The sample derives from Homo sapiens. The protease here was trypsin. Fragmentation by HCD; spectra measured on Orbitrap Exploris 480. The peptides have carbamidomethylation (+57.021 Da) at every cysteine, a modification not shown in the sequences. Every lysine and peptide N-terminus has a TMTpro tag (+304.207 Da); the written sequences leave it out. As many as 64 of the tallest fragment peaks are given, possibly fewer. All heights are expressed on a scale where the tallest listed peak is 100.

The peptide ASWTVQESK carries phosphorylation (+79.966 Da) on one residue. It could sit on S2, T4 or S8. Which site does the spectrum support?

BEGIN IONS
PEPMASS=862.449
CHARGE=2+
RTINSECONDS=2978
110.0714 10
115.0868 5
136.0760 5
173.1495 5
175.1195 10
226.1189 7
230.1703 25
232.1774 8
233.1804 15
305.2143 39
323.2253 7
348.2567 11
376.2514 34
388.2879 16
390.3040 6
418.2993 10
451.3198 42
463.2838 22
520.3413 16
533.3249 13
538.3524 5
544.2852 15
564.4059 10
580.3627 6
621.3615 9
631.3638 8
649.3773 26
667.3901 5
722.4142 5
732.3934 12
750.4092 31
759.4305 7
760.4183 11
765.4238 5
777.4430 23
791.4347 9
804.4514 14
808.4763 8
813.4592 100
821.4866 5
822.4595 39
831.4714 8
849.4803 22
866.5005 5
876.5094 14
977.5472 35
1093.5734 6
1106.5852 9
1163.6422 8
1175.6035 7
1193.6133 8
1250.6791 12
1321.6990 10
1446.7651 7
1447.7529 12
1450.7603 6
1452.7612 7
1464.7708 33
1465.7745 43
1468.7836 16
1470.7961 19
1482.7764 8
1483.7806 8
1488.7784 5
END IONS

The site that agrees with b4 at 750.4092, b5 at 849.4803 and b7 at 1106.5852 is S8 and not T4. The fragment evidence, b2 at 463.2838, b4 at 750.4092 and b5 at 849.4803, agrees with S8 but not with S2. The modification sits at S8, so the peptide is ASWTVQES(+79.97)K.

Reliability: very high
Peak identities: 305.2143: intact tag, 348.2567: a1, 376.2514: b1, 451.3198: y1, 463.2838: b2, 520.3413: y2-H3PO4, 722.4142: a4, 732.3934: b4-H2O, 750.4092: b4, 777.4430: y4-H3PO4, 813.4592: parent-H3PO4^2+, 821.4866: a5, 831.4714: b5-H2O, 849.4803: b5, 876.5094: y5-H3PO4, 977.5472: b6, 1106.5852: b7, 1163.6422: y7-H3PO4, 1175.6035: b8-H3PO4, 1250.6791: y8-H3PO4